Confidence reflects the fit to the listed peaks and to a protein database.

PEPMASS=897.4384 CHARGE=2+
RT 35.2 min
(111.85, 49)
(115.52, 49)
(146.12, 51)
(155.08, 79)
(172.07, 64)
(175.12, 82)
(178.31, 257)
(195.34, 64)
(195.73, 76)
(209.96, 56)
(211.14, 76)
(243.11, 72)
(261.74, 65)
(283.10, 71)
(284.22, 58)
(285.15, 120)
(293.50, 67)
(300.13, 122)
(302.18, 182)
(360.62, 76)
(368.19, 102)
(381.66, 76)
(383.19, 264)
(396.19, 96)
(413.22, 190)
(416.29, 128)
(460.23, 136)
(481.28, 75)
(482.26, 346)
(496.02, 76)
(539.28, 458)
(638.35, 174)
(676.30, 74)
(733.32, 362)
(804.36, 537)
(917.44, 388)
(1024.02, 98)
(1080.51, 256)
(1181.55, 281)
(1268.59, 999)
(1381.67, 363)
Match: LGNQLSTYLAGSEGNNR - 99%
Modifications: none
Monoisotopic mass: 1792.8704 Da
Precursor mass error: -4.5 ppm
Intensity explained: 57%
Bonds covered: 11 of 16
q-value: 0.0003
Precursor neutral mass: 1792.862 Da
Fragment ions:
* 1268.59 = y12
* 804.36 = y8
* 917.44 = y9
* 1381.67 = y13
* 733.32 = y7
* 1181.55 = y11
* 1080.51 = y10
* 413.22 = b4
* 460.23 = y4
* 300.13 = internal GNQ
* 285.15 = b3
* 396.19 = b4-NH3
* 175.12 = y1
* 676.30 = y6
* 243.11 = internal NQ
* 172.07 = internal GN

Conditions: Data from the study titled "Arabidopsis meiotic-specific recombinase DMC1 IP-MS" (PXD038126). Organism: Arabidopsis thaliana. The study searched for regulators of the meiotic recombinase DMC1 stability in Arabidopsis by anti-FLAG immunoprecipitation-mass spectrometry of DMC1-FLAG transgenic plants, with empty-vector (FLAG) plants used to remove background interactors. Candidate interactors were analysed for GO enrichment and DMC1 ubiquitination sites were mapped. Sample details: treatment: anti-FLAG immunoprecipitation. Digestion was done with trypsin. Mass spectrometer Orbitrap Fusion Lumos, fragmentation HCD.